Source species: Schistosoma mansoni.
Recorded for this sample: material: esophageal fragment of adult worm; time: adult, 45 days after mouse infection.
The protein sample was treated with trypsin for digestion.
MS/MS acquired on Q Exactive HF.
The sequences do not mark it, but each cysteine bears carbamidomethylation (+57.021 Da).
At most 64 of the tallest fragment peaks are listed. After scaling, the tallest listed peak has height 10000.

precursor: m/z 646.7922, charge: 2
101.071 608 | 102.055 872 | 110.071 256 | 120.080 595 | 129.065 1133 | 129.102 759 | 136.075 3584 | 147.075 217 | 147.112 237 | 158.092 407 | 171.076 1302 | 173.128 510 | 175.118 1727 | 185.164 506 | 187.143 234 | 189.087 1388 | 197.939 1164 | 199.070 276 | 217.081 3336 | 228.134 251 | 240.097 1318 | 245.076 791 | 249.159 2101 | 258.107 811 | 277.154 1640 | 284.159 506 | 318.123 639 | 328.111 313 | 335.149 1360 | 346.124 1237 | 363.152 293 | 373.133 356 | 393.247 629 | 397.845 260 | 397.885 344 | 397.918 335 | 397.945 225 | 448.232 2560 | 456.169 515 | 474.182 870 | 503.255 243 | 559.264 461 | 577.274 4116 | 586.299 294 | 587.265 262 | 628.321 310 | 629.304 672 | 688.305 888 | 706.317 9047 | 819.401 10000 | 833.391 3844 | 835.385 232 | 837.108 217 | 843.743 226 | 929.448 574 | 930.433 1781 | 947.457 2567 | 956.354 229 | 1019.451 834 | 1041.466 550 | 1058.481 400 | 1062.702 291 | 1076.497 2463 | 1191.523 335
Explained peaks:
| m/z | ion |
|---|---|
| 175.118 | y1 +R |
| 335.149 | y2 +C |
| 448.232 | y3 +L |
| 577.274 | y4 +E |
| 706.317 | y5 +E |
| 819.401 | y6 +L |
| 947.457 | y7 +Q |
| 1076.497 | y8 +E |
| 1191.523 | y9 +D |
| 217.081 | b2 +TD |
| 346.124 | b3 +E |
| 474.182 | b4 +Q |
| 587.265 | b5 +L |
| 158.092 | y1-NH3 |
| 318.123 | y2-NH3 |
| 559.264 | y4-H2O |
| 688.305 | y5-H2O |
| 929.448 | y7-H2O |
| 930.433 | y7-NH3 |
| 1058.481 | y8-H2O |
| 199.070 | b2-H2O |
| 328.111 | b3-H2O |
| 456.169 | b4-H2O |
| 189.087 | a2 |
| 240.097 | internal EQ-H2O |
| 245.076 | internal DE |
| 258.107 | internal EQ |
| 373.133 | internal DEQ |
| 101.071 | imm Q |
| 102.055 | imm E |
Peptide call: TDEQLEELCR 0.99
Modified residues: only the fixed ones; Calculated mass: 1291.5714 Da; Intensity explained: 68%; Bond coverage: 9 of 9; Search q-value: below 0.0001; Organism: Schistosoma mansoni; Observed mass: 1291.570 Da; Order not shown by the fragments: none